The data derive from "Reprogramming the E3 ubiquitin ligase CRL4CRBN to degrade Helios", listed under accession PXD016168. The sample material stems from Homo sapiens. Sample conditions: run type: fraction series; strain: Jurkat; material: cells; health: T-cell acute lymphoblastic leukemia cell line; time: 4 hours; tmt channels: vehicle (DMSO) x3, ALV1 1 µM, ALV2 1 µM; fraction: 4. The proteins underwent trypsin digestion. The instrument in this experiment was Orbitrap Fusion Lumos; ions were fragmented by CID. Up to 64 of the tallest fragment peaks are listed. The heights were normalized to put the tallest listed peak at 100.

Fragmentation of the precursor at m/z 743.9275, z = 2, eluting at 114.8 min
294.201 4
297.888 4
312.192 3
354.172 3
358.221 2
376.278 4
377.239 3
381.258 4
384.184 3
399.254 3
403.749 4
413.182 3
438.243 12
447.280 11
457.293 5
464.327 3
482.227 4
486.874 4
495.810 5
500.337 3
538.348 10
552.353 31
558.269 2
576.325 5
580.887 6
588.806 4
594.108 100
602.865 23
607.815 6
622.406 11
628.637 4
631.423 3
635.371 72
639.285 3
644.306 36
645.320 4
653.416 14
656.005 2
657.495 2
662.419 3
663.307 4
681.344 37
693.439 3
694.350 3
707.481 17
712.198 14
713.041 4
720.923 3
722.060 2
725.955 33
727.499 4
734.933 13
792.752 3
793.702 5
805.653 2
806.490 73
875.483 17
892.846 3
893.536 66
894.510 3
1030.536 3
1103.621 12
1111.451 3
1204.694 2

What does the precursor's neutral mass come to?
From (m/z − 1.00728) × 2 we get 1485.840 Da.

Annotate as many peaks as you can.
mz,ion
384.184,y3
681.344,y6
1030.536,y9
358.221,b1
457.293,b2
806.490,b5
403.749,b5^2
893.536,b6
447.280,b6^2
495.810,b7^2
552.353,b8^2
1204.694,b9
602.865,b9^2
653.416,b10^2
875.483,y8-18
576.325,b3-18
734.933,parent-18^2
312.192,PLT internal

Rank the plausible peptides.
1. (+229.16)-QVHLVSPLTTY (prob. 0.99)

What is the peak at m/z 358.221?
Identity of m/z 358.221: b1 - the first residue (Q), charge 1+.

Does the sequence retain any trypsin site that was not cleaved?
It has none.

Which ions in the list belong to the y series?
y3, y6 and y9.

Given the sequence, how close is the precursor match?
That is an error of +0.7 ppm, since the calculated m/z is 743.9270.